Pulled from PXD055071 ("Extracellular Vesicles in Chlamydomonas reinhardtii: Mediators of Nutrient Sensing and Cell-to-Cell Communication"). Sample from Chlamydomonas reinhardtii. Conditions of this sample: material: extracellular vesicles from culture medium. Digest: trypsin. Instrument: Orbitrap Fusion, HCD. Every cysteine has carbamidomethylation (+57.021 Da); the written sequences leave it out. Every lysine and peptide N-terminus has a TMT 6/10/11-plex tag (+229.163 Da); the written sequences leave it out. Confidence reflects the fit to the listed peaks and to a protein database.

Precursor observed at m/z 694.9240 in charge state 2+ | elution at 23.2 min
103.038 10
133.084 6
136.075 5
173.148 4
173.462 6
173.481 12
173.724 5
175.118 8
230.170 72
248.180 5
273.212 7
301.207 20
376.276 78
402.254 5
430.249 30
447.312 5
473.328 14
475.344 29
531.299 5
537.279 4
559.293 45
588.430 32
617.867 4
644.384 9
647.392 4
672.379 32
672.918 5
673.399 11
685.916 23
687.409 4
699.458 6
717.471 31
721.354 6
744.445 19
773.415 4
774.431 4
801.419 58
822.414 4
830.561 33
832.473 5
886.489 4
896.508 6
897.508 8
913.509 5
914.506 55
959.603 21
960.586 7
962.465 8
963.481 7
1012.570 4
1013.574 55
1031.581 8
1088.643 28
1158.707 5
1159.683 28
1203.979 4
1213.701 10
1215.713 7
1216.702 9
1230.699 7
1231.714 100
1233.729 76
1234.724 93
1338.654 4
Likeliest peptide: AEEIELVK, almost certain, 99%
Modifications: only the fixed ones
Precursor mass error: +0.4 ppm
Share of listed intensity explained: 55%
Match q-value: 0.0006
Protein's organism: Chlamydomonas reinhardtii
Measured neutral mass: 1387.833 Da
Residues the ladder does not order: none
Peak identities: 376.28 = y1 | 230.17 = intact tag | 801.42 = b5 | 914.51 = b6 | 1013.57 = b7 | 559.29 = b3 | 830.56 = y5 | 672.38 = b4 | 588.43 = y3 | 717.47 = y4 | 430.25 = b2 | 475.34 = y2 | 1088.64 = y7 | 685.92 = prec-H2O²⁺ | 959.60 = y6 | 301.21 = b1 | 644.38 = a4 | 273.21 = a1 | 699.46 = y4-H2O | 531.30 = a3 | 402.25 = a2